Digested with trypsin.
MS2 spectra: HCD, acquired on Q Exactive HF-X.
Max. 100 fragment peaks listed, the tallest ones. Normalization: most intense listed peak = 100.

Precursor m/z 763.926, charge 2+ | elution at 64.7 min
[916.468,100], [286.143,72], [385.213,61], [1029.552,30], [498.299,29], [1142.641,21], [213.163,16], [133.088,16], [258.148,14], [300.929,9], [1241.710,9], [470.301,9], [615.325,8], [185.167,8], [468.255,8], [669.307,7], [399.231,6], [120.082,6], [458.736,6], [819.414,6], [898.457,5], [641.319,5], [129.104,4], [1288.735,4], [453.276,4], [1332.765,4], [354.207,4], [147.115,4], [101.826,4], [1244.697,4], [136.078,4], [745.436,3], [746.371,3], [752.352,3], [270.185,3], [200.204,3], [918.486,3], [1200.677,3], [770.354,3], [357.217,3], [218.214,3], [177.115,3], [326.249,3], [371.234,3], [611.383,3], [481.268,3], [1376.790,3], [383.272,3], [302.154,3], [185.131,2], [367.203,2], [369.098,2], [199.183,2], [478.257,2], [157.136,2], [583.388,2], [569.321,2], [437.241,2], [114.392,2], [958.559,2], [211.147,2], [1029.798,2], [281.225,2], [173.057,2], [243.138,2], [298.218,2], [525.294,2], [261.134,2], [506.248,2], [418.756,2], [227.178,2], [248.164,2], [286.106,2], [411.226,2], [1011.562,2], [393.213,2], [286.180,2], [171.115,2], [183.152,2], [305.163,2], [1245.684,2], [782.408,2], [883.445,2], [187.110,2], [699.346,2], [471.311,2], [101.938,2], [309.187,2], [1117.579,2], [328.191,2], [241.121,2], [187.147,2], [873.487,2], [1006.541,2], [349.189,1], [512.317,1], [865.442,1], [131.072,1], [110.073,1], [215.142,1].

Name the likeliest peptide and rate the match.
DGIVIIPGFFGYTK (prob. 99%)

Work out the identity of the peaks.
* 120.08 = immonium F
* 129.10 = y1-H2O
* 136.08 = immonium Y
* 147.12 = y1
* 171.12 = int GI
* 173.06 = b2
* 183.15 = int IP-CO
* 185.17 = int IV-CO
* 199.18 = int II-CO
* 211.15 = int IP
* 213.16 = int IV
* 227.18 = int II
* 248.16 = y2
* 258.15 = a3
* 270.19 = int GIV
* 286.14 = b3
* 302.15 = int PGF
* 326.25 = int IVI
* 357.22 = a4
* 367.20 = b4-H2O
* 383.27 = int GIVI
* 385.21 = b4
* 411.23 = y3
* 458.74 = y8(2+)
* 468.26 = y4
* 470.30 = a5
* 498.30 = b5
* 506.25 = int PGFFG
* 583.39 = a6
* 611.38 = b6
* 615.33 = y5
* 669.31 = int PGFFGY
* 819.41 = y7
* 898.46 = y8-H2O
* 916.47 = y8
* 1029.55 = y9
* 1142.64 = y10
* 1241.71 = y11

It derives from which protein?
Aspartokinase (RAK27_01810, A0AAW9JV98, Carnobacterium maltaromaticum), residues 174 to 187.